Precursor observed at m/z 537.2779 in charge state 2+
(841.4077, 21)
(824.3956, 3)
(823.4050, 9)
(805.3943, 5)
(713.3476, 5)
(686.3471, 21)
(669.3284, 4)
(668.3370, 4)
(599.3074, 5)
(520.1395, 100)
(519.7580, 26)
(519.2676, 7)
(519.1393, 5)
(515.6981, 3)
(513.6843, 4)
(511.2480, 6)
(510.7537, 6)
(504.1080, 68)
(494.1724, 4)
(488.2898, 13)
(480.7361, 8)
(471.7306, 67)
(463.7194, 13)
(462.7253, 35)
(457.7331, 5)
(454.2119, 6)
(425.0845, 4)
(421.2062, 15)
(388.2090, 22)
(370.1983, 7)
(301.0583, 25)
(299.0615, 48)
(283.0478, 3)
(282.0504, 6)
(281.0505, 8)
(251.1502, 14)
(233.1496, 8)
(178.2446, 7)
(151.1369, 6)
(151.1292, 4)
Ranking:
1. LHHPNNQTL, probability 0.99
Mods: none; Precursor mass error: -0.1 ppm; Bonds covered: 7 of 8; From protein: Nucleoporin Nup43 (NUP43, Q8NFH3); Position in protein: 101-109; Species: Homo sapiens; Stretches of unproven order: P4-N5
Peak identities: 233.15 (y2); 686.35 (y6); 823.41 (y7); 480.74 (y8++); 251.15 (b2); 388.21 (b3); 599.31 (b5); 713.35 (b6); 841.41 (b7); 421.21 (b7++); 471.73 (b8++); 668.34 (y6-H2O); 805.39 (y7-H2O); 370.20 (b3-H2O); 462.73 (b8-H2O++)

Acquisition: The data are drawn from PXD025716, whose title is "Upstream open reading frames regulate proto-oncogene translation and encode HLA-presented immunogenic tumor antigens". Sample: Homo sapiens. The sample: material: CD34-enriched hematopoietic progenitor cells from mobilized blood; clinical group: benign (no hematological malignancy); extract: HLA class I peptides (W6/32 immunoaffinity); method: nano-LC-MS/MS, Orbitrap Fusion Lumos, CID, positive. Digestion protocol: none (no protease). The peptide ions were fragmented by CID.